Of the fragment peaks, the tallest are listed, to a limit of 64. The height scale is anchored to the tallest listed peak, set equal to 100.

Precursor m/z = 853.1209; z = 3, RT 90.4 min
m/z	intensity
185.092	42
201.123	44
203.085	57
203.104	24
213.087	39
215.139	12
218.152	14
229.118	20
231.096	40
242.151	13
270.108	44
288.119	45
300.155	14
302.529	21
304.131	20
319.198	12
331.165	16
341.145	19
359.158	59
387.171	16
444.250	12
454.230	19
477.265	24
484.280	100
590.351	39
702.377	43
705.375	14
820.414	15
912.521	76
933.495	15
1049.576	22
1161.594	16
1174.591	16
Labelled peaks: y2-NH3 201.123; b2 203.085; y2 218.152; internal-GAL 242.151; b3 304.131; y3 319.198; b4-H2O 387.171; y5 477.265; y6 590.351; y7 705.375; y8 820.414; y9 933.495; y11 1161.594
Proposed sequence: MATTGALIGLRVPDVEIDDIGTTAK
How sure: very likely, 90%
Modifications: none; Formula: C110H189N29O38S; Backbone bonds with an ion: 10 of 24; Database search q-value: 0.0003; Residues the ladder does not order: M1-A2, T4-D14, V15-E16, G21-T22, A24-K25

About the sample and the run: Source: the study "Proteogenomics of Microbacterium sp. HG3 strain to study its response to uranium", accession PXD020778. Origin (species): Microbacterium sp. Experimental condition: strain: HG3. The digestion used trypsin. Note that the instrument was Q Exactive HF.